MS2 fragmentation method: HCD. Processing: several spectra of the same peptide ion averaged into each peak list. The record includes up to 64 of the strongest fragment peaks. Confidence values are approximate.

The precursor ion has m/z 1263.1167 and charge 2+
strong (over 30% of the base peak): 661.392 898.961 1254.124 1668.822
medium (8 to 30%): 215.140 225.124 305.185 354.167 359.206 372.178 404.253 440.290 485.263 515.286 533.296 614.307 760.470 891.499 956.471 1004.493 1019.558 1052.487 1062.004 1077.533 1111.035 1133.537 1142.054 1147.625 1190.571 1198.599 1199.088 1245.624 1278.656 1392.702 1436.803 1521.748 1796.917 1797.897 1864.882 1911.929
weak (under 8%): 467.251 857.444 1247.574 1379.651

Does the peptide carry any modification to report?
Modifications to report: none.

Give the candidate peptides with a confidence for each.
EIELEDKFENMGAQMVKEVASK
Probability: 99%

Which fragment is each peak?
305.185 (y(3)), 404.253 (y(4)), 533.296 (y(5)), 661.392 (y(6)), 760.470 (y(7)), 891.499 (y(8)), 1019.558 (y(9)), 1147.625 (y(11)), 1278.656 (y(12)), 1392.702 (y(13)), 1521.748 (y(14)), 1668.822 (y(15)), 1796.917 (y(16)), 898.961 (y(16)++), 1911.929 (y(17)), 956.471 (y(17)++), 1077.533 (y(19)++), 1142.054 (y(20)++), 1198.599 (y(21)++), 372.178 (b(3)), 485.263 (b(4)), 614.307 (b(5)), 857.444 (b(7)), 1004.493 (b(8)), 1133.537 (b(9)), 1247.574 (b(10)), 1864.882 (b(16)), 1111.035 (b(19)++), 515.286 (y(5)-H2O), 225.124 (b(2)-H2O), 354.167 (b(3)-H2O), 467.251 (b(4)-H2O), 1052.487 (b(18)-H2O++), 215.140 (a(2)), 1254.124 (precursor-H2O++), 1199.088 (y(21)++ M+1), 1797.897 (y(16) M+1)

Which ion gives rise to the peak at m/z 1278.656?
The ion y(12) accounts for m/z 1278.656: the last 12 residues (MGAQMVKEVASK), charge 1+.